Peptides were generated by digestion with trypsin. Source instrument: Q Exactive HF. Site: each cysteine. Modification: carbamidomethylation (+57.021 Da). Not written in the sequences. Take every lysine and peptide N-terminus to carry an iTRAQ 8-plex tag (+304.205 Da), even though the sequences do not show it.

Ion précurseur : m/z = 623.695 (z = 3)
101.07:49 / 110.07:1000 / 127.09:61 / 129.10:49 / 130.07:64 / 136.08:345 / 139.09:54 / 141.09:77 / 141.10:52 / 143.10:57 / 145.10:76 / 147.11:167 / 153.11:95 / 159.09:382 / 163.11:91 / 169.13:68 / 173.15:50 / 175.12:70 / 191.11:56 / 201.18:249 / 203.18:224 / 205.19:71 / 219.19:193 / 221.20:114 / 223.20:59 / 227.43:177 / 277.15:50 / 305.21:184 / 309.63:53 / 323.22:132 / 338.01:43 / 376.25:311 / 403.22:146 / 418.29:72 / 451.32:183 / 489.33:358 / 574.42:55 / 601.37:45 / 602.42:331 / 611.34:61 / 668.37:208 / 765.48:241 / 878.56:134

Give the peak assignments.
451.32,y1 +K
611.34,y2 +C
668.37,y3 +G
403.22,y4^2+ +H
376.25,b1 +A
489.33,b2 +L
602.42,b3 +I
765.48,b4 +Y
878.56,b5 +L
574.42,a3
277.15,int IY
110.07,Imm-H
136.08,Imm-Y
159.09,Imm-W
305.21,cleaved tag

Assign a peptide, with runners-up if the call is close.
1. ALIYLWHGCK, 0.99

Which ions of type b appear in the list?
b1, b2, b3, b4 and b5.